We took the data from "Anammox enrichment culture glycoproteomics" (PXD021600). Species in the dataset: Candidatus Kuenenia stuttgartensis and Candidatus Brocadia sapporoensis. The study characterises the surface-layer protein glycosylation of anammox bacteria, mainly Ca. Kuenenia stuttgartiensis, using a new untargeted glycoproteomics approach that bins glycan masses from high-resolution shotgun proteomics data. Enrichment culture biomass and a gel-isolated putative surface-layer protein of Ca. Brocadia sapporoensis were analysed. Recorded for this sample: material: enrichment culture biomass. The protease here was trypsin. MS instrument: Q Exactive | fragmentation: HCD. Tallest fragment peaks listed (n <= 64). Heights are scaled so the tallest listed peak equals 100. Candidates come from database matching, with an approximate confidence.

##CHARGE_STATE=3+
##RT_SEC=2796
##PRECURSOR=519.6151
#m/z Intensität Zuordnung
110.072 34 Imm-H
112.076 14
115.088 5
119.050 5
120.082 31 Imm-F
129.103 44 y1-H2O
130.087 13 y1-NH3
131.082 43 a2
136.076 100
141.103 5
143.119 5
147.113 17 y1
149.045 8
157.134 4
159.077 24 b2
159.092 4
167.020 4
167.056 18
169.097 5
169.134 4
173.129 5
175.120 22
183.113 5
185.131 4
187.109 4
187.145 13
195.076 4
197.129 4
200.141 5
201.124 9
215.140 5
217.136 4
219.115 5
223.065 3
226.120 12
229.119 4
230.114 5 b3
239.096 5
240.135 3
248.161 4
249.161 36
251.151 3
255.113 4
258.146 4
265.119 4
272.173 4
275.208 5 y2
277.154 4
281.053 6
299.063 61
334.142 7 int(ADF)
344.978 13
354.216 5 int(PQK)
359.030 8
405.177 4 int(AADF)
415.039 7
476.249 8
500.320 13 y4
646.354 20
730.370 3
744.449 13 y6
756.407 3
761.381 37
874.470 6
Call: SAADFALHPFPQKK
Probability: 90%
Alternatives: none close
Chemical formula: C73H109N19O19
Calculated monoisotopic mass: 1555.8147 Da
Precursor mass error: +5.6 ppm
Cleavages seen: 6 of 13
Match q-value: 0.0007
Source protein: Putative NAD(P) oxidoreductase, FAD-containing subunit (KsCSTR_10300, Q1PYR5)
Species: Kuenenia stuttgartiensis
Precursor neutral mass: 1555.823 Da
Order not shown by the fragments: S1-A2, D4-H8, P9-F10, P11-Q12